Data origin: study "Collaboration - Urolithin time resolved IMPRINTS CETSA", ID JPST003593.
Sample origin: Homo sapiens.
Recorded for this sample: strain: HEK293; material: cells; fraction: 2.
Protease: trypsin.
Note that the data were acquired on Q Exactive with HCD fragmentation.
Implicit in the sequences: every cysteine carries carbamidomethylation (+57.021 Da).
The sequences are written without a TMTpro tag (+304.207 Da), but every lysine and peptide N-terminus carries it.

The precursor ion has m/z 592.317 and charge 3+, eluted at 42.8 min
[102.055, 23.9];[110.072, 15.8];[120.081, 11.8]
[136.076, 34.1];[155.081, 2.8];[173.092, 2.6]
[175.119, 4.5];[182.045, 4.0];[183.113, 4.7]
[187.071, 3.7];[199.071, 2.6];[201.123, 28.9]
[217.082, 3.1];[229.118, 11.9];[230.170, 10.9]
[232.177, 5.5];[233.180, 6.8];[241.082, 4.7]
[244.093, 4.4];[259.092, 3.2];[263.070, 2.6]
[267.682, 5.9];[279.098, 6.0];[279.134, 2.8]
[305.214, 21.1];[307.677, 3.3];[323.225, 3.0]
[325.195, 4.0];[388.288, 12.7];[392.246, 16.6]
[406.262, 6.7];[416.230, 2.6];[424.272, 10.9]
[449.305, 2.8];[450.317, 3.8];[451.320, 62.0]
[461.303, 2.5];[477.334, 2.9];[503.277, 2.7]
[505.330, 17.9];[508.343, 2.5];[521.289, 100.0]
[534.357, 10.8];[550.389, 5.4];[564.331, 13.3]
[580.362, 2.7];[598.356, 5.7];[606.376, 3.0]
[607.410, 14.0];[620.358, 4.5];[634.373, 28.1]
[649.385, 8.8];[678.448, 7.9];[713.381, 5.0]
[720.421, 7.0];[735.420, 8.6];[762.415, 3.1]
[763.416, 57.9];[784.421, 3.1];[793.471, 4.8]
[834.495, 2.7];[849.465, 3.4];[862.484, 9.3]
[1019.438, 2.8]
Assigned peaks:
m/z 451.320: y1
m/z 598.356: y2
m/z 713.381: y3
m/z 784.421: y4
m/z 392.246: b1
m/z 505.330: b2
m/z 634.373: b3
m/z 763.416: b4
m/z 862.484: b5
m/z 534.357: y2-CH4SO
m/z 649.385: y3-CH4SO
m/z 720.421: y4-CH4SO
m/z 849.465: y5-CH4SO
m/z 477.334: a2
m/z 606.376: a3
m/z 735.420: a4
m/z 834.495: a5
m/z 102.055: immonium E
m/z 305.214: cleaved tag
Proposed peptide: SIEEVEADM[+15.9949]K
ID confidence: almost certain, 99%
Other candidates: none found
PTMs: oxidation on M9 | Calculated monoisotopic mass: 1773.9316 Da | Intensity explained: 43% | Cleavages seen: 9 of 9 | Taxon: Homo sapiens | Observed mass: 1773.929 Da | Residues the ladder does not order: none